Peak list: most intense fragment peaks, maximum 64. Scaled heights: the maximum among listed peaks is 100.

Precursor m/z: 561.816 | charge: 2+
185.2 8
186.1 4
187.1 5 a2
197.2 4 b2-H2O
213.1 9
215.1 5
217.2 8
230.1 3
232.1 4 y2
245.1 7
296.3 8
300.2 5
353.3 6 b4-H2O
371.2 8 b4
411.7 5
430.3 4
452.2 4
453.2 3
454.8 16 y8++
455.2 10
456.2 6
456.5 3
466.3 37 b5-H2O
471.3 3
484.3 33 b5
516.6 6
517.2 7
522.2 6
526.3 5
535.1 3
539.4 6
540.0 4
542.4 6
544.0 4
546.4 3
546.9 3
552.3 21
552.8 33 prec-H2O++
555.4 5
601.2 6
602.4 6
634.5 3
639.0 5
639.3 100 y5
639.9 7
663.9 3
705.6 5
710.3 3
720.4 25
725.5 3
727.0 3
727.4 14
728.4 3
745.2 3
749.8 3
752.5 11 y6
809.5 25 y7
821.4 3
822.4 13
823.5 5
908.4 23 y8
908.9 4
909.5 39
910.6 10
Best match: LTVGLPFYGR (0.99)
PTMs: none; Theoretical neutral mass: 1121.6233 Da; Cleavages seen: 5 of 9; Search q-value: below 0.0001; Source protein: GH18 domain-containing protein (AB1Y20_004572, A0AB34IWW0); Residues: 230-239; Precursor neutral mass: 1121.617 Da; Stretches of unproven order: L1-T2, P6-Y8, G9-R10

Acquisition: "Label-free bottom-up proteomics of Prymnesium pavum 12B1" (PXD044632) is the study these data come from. The sample under study is from Prymnesium parvum. Experimental condition: strain: 12B1; material: lyophilized cell pellet; extract: tryptic peptides (urea/SDS lysate). The sample was digested using trypsin. The instrument was Orbitrap Fusion, and the fragmentation method was CID. Expect fragment mass errors of up to 0.5 m/z.